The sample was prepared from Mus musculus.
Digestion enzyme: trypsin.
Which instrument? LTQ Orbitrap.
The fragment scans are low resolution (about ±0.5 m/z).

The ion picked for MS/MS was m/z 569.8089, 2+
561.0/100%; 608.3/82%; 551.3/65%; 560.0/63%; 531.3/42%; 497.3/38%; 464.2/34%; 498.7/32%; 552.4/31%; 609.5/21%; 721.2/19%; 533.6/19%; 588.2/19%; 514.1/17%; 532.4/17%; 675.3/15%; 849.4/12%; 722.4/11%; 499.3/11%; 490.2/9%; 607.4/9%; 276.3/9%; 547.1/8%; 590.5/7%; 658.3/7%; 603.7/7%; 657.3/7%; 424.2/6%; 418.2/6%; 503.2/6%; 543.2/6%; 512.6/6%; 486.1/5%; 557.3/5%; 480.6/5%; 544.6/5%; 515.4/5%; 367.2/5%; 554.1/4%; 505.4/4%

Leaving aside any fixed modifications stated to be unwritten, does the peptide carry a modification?
Yes, a heavy SILAC label on R10.

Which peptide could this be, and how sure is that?
AAFQLGSPWR(+6)
Estimated confidence: 0.99
Also possible: nothing close

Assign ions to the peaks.
| m/z | ion |
|---|---|
| 367.2 | y2 |
| 418.2 | b4 |
| 464.2 | y3 |
| 498.7 | y8²⁺ |
| 503.2 | a5 |
| 531.3 | b5 |
| 532.4 | b5 isotope |
| 551.3 | y4 |
| 552.4 | y4 isotope |
| 561.0 | prec-H2O²⁺ |
| 588.2 | b6 |
| 608.3 | y5 |
| 657.3 | b7-H2O |
| 658.3 | b7-NH3 |
| 675.3 | b7 |
| 721.2 | y6 |
| 722.4 | y6 isotope |
| 849.4 | y7 |

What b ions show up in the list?
b4, b5, b6 and b7.

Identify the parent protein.
Aldehyde dehydrogenase, mitochondrial (Aldh2, P47738), residues 87 to 96.

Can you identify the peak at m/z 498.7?
The peak at m/z 498.7 is the ion y8²⁺, which here means the last 8 residues (FQLGSPWR), charge 2+.

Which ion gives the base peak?
For m/z 561.0, the assignment is prec-H2O²⁺: the whole peptide after loss of water.